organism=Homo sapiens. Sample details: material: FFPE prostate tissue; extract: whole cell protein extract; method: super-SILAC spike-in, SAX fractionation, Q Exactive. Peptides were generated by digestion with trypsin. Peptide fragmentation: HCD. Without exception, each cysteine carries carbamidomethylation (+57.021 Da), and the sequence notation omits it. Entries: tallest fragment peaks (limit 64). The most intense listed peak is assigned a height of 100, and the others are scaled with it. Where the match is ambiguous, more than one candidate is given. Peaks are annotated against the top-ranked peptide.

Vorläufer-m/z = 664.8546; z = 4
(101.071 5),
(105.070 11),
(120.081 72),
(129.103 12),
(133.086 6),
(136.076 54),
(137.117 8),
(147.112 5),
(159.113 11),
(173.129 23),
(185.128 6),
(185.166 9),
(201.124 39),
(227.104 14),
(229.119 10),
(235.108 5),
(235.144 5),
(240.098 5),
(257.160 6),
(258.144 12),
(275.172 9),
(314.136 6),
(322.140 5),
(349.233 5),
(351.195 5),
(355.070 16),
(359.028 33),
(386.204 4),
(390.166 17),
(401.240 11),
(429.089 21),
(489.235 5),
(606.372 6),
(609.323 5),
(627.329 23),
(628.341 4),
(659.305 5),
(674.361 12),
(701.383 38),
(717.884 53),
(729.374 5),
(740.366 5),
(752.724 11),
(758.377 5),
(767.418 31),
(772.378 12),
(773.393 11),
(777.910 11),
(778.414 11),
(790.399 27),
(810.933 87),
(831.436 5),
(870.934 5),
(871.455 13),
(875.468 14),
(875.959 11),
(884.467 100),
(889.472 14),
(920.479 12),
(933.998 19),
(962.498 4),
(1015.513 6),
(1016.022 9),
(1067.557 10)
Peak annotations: 147.11 = y1, 275.17 = y2, 701.38 = y6, 351.20 = y6++, 674.36 = y11++, 717.88 = y12++, 767.42 = y13++, 810.93 = y14++, 884.47 = y15++, 934.00 = y16++, 752.72 = y19+++, 201.12 = b2, 401.24 = b4, 627.33 = b6, 790.40 = b7, 889.47 = b8, 129.10 = y1-H2O, 257.16 = y2-H2O, 258.14 = y2-NH3, 386.20 = y3-H2O, 875.47 = y15-H2O++, 875.96 = y15-NH3++, 609.32 = b6-H2O, 871.46 = b8-H2O, 173.13 = a2, 227.10 = internal PE, 235.11 = internal FS, 314.14 = internal SPE, 390.17 = internal PEY, 489.24 = internal PEYV, 101.07 = immonium Q, 120.08 = immonium F, 136.08 = immonium Y
Likeliest peptide: ISLSPEYVFSVSTFRELPSLEQK (0.99)
Modified residues: none
Molecular formula: C122H190N28O38
Calculated monoisotopic mass: 2655.3796 Da
Precursor mass error: +3.7 ppm
Matched intensity: 74%
Protein: Collagen alpha-3(VI) chain (COL6A3, P12111)
Residues: 1381-1403
Protein's organism: Homo sapiens
Order not fixed by the main ion series: I1-S2, L3-S4, P5-E6, T13-L17, P18-E21